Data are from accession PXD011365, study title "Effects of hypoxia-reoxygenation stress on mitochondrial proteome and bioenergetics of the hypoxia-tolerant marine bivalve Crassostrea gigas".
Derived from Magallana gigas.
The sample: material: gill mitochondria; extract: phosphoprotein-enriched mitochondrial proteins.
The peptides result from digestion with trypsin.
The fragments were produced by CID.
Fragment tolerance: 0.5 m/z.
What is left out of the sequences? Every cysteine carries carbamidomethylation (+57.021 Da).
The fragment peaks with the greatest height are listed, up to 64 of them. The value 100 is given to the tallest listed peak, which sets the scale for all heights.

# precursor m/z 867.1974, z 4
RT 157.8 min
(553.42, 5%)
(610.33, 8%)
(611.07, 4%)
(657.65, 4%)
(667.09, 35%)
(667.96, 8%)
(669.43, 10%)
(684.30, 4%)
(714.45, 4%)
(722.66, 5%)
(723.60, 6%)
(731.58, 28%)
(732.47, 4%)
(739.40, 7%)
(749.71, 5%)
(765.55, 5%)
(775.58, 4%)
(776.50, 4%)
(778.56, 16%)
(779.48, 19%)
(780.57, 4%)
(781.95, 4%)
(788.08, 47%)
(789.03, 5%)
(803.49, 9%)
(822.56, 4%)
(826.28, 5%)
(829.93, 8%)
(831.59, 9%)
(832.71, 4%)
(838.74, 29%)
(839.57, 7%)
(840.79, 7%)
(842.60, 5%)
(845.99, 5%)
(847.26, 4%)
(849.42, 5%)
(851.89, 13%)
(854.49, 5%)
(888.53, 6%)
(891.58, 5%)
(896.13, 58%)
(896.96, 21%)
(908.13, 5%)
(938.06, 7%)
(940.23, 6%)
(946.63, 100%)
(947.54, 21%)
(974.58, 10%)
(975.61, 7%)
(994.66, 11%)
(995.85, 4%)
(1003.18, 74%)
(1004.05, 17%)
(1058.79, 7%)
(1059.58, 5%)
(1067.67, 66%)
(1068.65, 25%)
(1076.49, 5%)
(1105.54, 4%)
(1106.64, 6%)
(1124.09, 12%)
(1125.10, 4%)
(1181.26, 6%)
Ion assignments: b11^2+ = 610.33, b12^2+ = 667.09, b13^2+ = 731.58, b7 = 778.56, b14^2+ or y21^3+ = 788.08, y14^2+ = 803.49, b15-NH3^2+ or b15-H2O^2+ = 829.93, y22^3+ = 831.59, b15^2+ = 838.74, y16^2+ = 896.13, y17^2+ = 946.63, b9 = 974.58, b9 iso1 = 975.61, y18^2+ = 1003.18, y19^2+ = 1067.67, b10 = 1105.54, y20^2+ = 1124.09, y21^2+ = 1181.26
Likeliest peptide: ATLHLLEPVMNLEITANQDFSSTVLHDLSTR
Conf.: 0.90
Elemental formula: C151H245N41O50S | Error: -0.1 ppm | Matched intensity: 61% | Bonds covered: 9 of 30